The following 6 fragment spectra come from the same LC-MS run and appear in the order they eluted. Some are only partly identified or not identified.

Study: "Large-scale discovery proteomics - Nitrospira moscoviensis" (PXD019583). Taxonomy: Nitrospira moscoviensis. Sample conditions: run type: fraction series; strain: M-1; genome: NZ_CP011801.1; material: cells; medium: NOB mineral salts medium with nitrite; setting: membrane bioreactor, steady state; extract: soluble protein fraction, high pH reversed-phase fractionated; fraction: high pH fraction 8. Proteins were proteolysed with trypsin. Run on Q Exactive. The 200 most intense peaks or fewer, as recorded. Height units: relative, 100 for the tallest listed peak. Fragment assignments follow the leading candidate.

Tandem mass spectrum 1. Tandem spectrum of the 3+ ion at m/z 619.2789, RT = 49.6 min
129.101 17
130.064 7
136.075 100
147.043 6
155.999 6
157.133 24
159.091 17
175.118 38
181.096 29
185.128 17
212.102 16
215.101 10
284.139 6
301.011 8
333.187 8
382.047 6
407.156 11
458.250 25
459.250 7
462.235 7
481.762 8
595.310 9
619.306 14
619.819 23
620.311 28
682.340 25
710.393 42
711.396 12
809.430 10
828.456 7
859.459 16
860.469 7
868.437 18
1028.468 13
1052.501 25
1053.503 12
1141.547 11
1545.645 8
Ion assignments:
136.08  imm(Y)
175.12  y1
458.25  y3
682.34  y5
868.44  y7
159.09  imm(W)
1028.47  y8
407.16  b3
215.10  DV internal
595.31  y4
459.25  y3 M+1
284.14  PW internal
Leading candidate: YQDVGTYC(cam)SVSHPWR isolated at M+1 (prob. 99%)

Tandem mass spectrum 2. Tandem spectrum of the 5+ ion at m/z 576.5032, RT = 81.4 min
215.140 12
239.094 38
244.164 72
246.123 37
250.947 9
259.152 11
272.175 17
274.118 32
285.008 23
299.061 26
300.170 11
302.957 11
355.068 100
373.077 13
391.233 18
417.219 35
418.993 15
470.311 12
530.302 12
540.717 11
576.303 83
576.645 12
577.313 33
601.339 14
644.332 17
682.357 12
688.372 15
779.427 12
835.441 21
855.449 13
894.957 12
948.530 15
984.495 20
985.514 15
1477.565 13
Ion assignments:
576.30  p⁵⁺
417.22  y3
835.44  y7
644.33  b11-NH3²⁺
272.18  a2
688.37  y6
948.53  y8
601.34  y5
530.30  y4
300.17  b2
Leading candidate: LWGEPLRPFHAEYHPVIFSAIQNR isolated at M+1 (prob. 90%)

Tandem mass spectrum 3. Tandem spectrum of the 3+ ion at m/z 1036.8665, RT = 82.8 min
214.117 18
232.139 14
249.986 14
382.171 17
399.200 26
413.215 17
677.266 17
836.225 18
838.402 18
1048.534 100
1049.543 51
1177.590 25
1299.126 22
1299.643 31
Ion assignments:
1048.53  y10
1049.54  y10 M+1
399.20  b4
1177.59  y11
838.40  y8
214.12  b2
382.17  b4-NH3
413.22  NGQI internal
232.14  y2
Leading candidate: VNGQIVDLSKPLHEDATLEPITFASAEGR isolated at M+1 (prob. 60%); else none of these (prob. 40%)

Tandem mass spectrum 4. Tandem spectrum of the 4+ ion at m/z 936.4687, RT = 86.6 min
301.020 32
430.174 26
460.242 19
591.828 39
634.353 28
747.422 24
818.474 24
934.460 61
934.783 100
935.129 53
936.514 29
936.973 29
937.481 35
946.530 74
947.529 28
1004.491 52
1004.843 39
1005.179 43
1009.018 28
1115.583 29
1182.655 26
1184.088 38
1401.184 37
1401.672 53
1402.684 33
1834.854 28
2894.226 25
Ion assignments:
946.53  y9
934.46  y27³⁺
1004.49  y29³⁺
591.83  y11²⁺
1184.09  y23²⁺
1401.18  y27²⁺
1115.58  y22²⁺
634.35  y6
947.53  y9 M+1
1182.66  y11
818.47  y8
747.42  y7
Leading candidate: IASC(cam)VTVPLPSSYHTISSDSDGLATHVQAITASSLR isolated at M+1 (prob. 90%)

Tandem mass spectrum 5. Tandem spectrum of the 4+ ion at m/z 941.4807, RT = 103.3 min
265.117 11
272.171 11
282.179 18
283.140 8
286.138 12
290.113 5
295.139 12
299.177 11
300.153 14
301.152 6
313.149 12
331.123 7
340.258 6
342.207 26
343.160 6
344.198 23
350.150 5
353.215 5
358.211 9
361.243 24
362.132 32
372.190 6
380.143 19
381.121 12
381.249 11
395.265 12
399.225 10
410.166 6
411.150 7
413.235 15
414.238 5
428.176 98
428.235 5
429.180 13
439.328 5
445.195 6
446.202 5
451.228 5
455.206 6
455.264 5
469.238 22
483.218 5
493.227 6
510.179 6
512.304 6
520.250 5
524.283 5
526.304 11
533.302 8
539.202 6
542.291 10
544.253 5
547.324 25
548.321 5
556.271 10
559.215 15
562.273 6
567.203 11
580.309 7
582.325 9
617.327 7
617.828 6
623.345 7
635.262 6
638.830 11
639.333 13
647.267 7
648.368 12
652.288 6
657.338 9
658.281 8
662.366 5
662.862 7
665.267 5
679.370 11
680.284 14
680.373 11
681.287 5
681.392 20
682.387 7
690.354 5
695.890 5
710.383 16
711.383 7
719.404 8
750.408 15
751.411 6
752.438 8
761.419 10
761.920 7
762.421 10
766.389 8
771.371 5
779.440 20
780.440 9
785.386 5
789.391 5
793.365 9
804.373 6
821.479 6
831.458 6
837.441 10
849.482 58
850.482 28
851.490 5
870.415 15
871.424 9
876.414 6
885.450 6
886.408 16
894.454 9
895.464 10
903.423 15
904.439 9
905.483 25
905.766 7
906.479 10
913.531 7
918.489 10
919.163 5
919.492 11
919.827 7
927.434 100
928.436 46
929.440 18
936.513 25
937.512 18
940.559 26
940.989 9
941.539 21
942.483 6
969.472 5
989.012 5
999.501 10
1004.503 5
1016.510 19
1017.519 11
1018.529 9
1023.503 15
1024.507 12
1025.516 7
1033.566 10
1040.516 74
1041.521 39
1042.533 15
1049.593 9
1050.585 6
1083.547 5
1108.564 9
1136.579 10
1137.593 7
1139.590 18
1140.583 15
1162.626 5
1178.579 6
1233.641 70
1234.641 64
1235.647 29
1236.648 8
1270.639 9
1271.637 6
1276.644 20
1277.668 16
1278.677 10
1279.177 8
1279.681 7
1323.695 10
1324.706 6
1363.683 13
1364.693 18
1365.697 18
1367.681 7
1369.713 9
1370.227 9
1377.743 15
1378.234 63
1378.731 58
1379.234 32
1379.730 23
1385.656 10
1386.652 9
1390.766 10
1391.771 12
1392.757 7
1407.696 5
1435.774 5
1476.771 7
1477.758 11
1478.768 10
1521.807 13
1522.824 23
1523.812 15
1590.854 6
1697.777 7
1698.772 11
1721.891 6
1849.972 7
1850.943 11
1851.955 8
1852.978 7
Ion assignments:
927.43  y7
428.18  PSQD internal
1040.52  y8
928.44  y7 M+1
1041.52  y8 M+1
547.32  y4
361.24  y3
344.20  b3
469.24  PAN(deam)GK internal
1016.51  b9
1364.69  y25-H2O²⁺
1139.59  y9
282.18  PIA internal
929.44  y7 M+2
886.41  b8-NH3
710.38  y5
1042.53  y8 M+2
559.22  PSQDM internal
1023.50  y8-NH3
870.42  y6
429.18  PSQD internal M+1
1024.51  y8-NH3 M+1
381.12  GC(cam)Y internal
295.14  PSQ-H2O internal
313.15  PSQ internal
1017.52  b9 M+1
567.20  GC(cam)YW internal
1698.77  y14 M+1
381.25  PIAV internal
1385.66  y11
999.50  b9-NH3
871.42  y6 M+1
657.34  b6-H2O
1270.64  y10
1386.65  y11 M+1
1018.53  b9 M+2
658.28  PSQDMV internal
1025.52  y8-NH3 M+2
331.12  SQD internal
1367.68  b13-NH3
1697.78  y14
711.38  y5 M+1
1271.64  y10 M+1
562.27  b5
301.15  N(deam)GK internal
510.18  C(cam)YW internal
789.39  b7
446.20  MSIN internal
544.25  b5-H2O
Leading candidate: VLMMSINNILSPAN(deam)GKPIAVPSQDMVLGC(cam)YWLTK isolated at M+1 (prob. 75%); else VLMMSINNILSPANGKPIAVPSQ(deam)DMVLGC(cam)YWLTK isolated at M+1 (prob. 5%); else none of these (prob. 20%)

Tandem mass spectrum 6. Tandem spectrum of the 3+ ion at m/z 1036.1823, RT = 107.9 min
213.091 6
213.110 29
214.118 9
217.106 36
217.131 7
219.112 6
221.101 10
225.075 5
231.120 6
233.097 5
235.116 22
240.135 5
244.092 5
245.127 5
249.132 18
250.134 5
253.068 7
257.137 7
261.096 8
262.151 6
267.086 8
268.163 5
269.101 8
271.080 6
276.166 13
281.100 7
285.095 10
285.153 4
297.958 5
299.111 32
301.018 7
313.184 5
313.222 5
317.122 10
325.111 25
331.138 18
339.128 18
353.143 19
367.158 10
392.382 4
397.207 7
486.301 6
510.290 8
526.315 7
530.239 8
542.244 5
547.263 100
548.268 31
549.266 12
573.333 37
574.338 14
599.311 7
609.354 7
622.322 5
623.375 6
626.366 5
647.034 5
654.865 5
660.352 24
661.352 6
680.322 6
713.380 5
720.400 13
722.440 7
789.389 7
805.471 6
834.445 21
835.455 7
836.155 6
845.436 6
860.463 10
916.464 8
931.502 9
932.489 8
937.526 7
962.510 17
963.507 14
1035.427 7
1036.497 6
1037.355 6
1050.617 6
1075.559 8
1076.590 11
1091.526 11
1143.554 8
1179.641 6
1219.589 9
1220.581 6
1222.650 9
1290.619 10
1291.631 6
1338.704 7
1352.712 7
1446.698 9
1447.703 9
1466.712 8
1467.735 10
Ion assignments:
547.26  y5
548.27  y5 M+1
660.35  y6
549.27  y5 M+2
1091.53  y10
860.46  y8
1290.62  y12
1447.70  y14 M+1
1446.70  y14
931.50  y9
1219.59  y11
530.24  y5-NH3
789.39  b7
661.35  y6 M+1
262.15  y2
1220.58  y11 M+1
1291.63  y12 M+1
268.16  IPG internal
233.10  b2
245.13  y2-NH3
Leading candidate: TMTLDQVSLAEAVWIGVAQC(cam)ASLIPGMSR isolated at M+2 (prob. 55%); else TMTLDQ(deam)VSLAEAVWIGVAQC(cam)ASLIPGMSR isolated at M+1 (prob. 35%); else none of these (prob. 10%)
Deamidation and a 13C precursor both add about 1 Da.